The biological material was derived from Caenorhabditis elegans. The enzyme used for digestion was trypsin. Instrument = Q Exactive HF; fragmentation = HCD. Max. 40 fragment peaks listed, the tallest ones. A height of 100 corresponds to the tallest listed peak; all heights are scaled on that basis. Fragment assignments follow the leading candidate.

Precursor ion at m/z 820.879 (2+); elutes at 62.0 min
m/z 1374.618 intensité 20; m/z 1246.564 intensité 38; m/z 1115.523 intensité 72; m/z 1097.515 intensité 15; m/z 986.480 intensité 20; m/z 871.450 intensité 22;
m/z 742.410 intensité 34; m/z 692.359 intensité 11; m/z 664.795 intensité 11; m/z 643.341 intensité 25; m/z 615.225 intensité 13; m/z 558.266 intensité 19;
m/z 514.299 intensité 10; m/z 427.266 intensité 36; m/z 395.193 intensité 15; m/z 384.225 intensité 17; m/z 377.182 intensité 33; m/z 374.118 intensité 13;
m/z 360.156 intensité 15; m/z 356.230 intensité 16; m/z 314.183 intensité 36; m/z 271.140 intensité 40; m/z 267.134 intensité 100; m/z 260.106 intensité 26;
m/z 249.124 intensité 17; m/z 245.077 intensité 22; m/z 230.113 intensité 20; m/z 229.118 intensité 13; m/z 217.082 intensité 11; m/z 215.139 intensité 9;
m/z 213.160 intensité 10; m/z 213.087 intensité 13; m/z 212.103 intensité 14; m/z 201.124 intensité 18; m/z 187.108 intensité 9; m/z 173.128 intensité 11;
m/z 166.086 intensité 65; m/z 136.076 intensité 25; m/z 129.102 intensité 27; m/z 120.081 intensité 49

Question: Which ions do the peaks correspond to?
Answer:
y1 +F 166.086
y2 +T 267.134
y3 +Q 395.193
b2 +AK[GG] 314.183
b3 +I 427.266
b4 +S 514.299
b5 +E 643.341
b6 +V 742.410
b7 +E 871.450
b8 +D 986.480
b9 +E 1115.523
b9++ 558.266
b10 +M 1246.564
b11 +Q 1374.618
y2-H2O 249.124
y3-H2O 377.182
b9-H2O 1097.515
int IS-CO 173.128
int IS 201.124
int QT-H2O 212.103
int SE 217.082
int EV 229.118
int QT 230.113
int ED 245.077
int MQ 260.106
int K[GG]I 356.230
int EDE 374.118
imm. F 120.081

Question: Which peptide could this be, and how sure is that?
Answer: AK[GG]ISEVEDEMQTF
Est. probability: 99%
Lower-ranked matches: nothing close

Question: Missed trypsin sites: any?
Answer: None present.

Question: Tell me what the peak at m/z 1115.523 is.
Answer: The signal at m/z 1115.523 is annotated b9: the first 9 residues (AKISEVEDE), charge 1+.

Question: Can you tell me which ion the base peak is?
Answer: It is y2 at m/z 267.134: the last 2 residues (TF), charge 1+.